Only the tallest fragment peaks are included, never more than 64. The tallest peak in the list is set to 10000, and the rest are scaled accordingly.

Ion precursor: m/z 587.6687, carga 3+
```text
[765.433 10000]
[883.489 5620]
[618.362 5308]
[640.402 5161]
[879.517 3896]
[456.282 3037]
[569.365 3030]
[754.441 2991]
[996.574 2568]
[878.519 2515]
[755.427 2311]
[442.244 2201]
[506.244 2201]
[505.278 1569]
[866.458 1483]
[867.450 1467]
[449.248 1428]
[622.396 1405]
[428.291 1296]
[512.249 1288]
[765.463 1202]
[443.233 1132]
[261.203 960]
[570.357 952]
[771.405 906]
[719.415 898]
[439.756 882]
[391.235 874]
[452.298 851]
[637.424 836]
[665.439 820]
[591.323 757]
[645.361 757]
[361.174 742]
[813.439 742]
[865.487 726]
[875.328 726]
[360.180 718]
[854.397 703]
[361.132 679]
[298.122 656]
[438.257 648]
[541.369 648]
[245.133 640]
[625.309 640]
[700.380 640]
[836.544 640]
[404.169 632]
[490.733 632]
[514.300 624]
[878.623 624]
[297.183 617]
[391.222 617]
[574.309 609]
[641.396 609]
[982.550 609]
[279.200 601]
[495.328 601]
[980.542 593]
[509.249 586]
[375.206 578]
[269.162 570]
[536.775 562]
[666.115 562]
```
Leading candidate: KLDVLANELFINMLK
Reliability: near certain, 99%
Formula: C81H137N19O22S; Calculated monoisotopic mass: 1759.9906 Da; Precursor mass error: -3.6 ppm; Cleavages seen: 9 of 14; Order taken from the database: K1-V4, M13-K15
Fragment assignments: 245.133: int ML; 391.235: y3; 439.756: y7^2; 442.244: b8^2; 456.282: b4; 505.278: y4; 506.244: int FINM; 541.369: a5; 569.365: b5; 618.362: y5; 622.396: b6-H2O; 640.402: b6; 754.441: b7; 765.433: y6; 865.487: b8-H2O; 866.458: b8-NH3; 878.519: y7; 883.489: b8; 996.574: b9

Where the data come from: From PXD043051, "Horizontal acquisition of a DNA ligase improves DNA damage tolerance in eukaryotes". Biological source: Adineta vaga. Sample conditions: material: whole animal soluble protein extract. The proteins had been digested by trypsin. Data acquired on timsTOF Pro.